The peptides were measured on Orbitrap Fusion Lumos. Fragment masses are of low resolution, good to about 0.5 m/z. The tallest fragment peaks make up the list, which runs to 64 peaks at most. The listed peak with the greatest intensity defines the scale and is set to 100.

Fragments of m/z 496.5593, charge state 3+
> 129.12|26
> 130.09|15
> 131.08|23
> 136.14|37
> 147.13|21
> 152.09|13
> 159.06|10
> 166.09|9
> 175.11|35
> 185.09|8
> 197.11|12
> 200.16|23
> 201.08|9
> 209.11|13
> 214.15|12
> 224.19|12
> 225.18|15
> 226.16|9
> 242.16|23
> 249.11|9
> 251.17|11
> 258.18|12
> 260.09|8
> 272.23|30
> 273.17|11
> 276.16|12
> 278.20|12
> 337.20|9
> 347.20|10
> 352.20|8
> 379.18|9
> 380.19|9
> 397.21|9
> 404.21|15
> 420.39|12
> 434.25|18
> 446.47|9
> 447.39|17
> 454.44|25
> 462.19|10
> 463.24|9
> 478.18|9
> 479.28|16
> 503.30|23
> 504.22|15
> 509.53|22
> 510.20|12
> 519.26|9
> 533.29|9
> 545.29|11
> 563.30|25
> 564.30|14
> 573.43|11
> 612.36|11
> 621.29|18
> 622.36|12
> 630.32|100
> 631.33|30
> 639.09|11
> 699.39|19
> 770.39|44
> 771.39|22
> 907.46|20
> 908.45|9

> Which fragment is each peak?
175.11: y1 +R
404.21: y3 +ND
533.29: y4 +E
630.32: y5 +P
503.30: y8++ +HAS(+79.97)
242.16: b2 +IQ
478.18: b8++
272.23: y2-H2O
770.39: y7-H3PO4
907.46: y8-H3PO4
224.19: b2-H2O
225.18: b2-NH3
214.15: a2
337.20: b3-H2O or b6-H2O++
631.33: y5 13C
771.39: y7-H3PO4 13C
908.45: y8-H3PO4 13C

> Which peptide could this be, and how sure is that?
IQIQHAS(+79.97)PENDR (prob. 99%)

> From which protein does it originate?
Regulating synaptic membrane exocytosis protein 1 (Rims1, Q99NE5), residues 921 to 932.

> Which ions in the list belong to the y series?
y1, y3, y4, y5 and y8.

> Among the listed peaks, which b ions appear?
b2 and b8.

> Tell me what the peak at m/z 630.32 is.
Assignment for m/z 630.32: y5, i.e. the last 5 residues (PENDR), charge 1+.